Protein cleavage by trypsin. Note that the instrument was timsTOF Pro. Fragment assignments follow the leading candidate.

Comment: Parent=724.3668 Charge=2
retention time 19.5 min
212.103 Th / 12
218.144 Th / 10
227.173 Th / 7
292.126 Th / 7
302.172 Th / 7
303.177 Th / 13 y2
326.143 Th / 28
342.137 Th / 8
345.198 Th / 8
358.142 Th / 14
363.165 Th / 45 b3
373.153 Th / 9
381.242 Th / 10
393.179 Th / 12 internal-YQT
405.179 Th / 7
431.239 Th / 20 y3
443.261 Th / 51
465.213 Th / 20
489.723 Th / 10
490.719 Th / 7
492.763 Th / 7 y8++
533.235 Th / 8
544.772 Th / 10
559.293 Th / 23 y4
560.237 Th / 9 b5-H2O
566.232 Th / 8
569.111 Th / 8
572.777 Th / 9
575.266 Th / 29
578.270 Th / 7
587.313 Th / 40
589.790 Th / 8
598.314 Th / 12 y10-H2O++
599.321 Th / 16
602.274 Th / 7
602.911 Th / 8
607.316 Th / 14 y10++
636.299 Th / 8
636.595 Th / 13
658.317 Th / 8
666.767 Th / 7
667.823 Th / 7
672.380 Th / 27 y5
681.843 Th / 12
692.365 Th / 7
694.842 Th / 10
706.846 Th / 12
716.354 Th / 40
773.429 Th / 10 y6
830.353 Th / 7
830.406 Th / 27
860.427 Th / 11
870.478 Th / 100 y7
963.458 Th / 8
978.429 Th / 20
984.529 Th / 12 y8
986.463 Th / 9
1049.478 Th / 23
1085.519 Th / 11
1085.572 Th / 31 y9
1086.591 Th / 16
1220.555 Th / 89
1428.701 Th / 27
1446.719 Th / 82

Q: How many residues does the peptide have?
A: 12 residues in total.

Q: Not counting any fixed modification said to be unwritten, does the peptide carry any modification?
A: No, none.

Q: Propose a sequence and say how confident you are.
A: AYQTNPTLQQQR (99%)

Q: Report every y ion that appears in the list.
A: y2, y3, y4, y5, y6, y7, y8, y9 and y10.

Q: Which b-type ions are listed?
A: b3.

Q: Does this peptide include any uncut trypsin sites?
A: No.